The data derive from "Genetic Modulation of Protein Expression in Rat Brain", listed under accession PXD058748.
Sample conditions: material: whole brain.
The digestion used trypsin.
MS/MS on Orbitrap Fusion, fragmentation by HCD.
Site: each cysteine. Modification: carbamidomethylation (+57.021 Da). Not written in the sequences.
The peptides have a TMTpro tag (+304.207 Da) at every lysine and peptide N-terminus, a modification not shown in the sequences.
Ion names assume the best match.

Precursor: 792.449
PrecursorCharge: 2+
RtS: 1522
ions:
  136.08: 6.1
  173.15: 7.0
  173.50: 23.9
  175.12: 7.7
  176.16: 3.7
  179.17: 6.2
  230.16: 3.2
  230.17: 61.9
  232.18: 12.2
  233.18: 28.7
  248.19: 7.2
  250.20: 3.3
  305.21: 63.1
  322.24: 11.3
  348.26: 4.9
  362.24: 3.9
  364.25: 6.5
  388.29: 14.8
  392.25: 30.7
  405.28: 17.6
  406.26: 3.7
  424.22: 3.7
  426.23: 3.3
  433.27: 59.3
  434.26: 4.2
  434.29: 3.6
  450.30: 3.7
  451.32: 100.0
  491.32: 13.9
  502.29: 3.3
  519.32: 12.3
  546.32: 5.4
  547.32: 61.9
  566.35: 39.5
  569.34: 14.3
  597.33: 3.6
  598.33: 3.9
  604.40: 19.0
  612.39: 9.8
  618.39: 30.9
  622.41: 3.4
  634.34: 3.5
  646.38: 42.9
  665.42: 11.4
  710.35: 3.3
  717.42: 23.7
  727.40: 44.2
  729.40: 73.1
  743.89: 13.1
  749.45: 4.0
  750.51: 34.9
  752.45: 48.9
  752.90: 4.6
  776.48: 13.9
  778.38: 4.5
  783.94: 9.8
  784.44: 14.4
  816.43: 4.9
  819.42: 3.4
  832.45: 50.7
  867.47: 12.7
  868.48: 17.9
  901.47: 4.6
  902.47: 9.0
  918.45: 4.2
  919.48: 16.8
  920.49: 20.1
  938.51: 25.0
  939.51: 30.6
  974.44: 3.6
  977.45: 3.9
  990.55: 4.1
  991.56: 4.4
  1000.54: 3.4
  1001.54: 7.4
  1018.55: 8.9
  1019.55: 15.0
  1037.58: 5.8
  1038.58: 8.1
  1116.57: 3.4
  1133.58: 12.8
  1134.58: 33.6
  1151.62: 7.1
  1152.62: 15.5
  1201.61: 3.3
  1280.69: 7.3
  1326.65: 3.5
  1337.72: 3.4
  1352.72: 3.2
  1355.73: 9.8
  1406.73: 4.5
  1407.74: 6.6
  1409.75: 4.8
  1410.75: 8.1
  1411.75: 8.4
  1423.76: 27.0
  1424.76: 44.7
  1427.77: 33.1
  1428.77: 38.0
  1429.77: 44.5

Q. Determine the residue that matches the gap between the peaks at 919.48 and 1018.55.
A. The distance between the peaks is 99.07, which fits the residue mass of valine (V), 99.07.

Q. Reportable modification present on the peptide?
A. No, none to report.

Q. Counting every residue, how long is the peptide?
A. 9 residues long.

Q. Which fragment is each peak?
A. 451.32: y1 +K, 566.35: y2 +D, 665.42: y3 +V, 752.45: y4 +S, 867.47: y5 +D, 938.51: y6 +A, 1037.58: y7 +V, 1151.62: y8 +N, 433.27: b1 +Q, 547.32: b2 +N, 646.38: b3 +V, 717.42: b4 +A, 832.45: b5 +D, 919.48: b6 +S, 1018.55: b7 +V, 1133.58: b8 +D, 434.29: y1-NH3, 901.47: b6-H2O, 1000.54: b7-H2O, 405.28: a1, 519.32: a2, 618.39: a3, 990.55: a7, 783.94: precursor-NH3²⁺, 305.21: whole tag, 784.44: precursor-NH3²⁺ isotope, 991.56: a7 isotope

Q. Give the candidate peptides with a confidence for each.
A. QNVADSVDK
Confidence: 99%